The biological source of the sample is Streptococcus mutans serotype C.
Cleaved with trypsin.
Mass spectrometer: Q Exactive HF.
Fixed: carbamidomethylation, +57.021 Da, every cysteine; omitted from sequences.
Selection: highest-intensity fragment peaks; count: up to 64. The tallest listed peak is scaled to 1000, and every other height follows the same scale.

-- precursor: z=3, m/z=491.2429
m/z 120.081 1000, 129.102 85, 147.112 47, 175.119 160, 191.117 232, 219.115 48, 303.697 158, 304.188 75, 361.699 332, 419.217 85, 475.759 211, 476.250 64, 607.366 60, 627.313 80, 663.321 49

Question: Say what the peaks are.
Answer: y1 +R (175.119), y4 +LYR (607.366), y4^2+ (304.188), y5^2+ +D (361.699), y6^2+ +N[Deamidated] (419.217), y7^2+ +L (475.759), y10^2+ +TSD (627.313), b2 +FA (219.115), a2 (191.117), immonium F (120.081)

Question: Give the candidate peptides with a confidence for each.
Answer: FATSDLN[Deamidated]DLYRR, probability 98%

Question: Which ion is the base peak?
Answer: Ion: immonium F. m/z: 120.081. Corresponds to the immonium ion of phenylalanine.

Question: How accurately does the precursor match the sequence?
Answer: Calculated m/z 491.2440 implies an error of -2.3 ppm.

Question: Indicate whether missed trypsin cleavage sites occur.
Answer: The chain stayed uncut after R11, which makes 1.

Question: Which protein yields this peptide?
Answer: DNA-directed RNA polymerase subunit beta' (rpoC, Q8DS47), residues 250 to 261.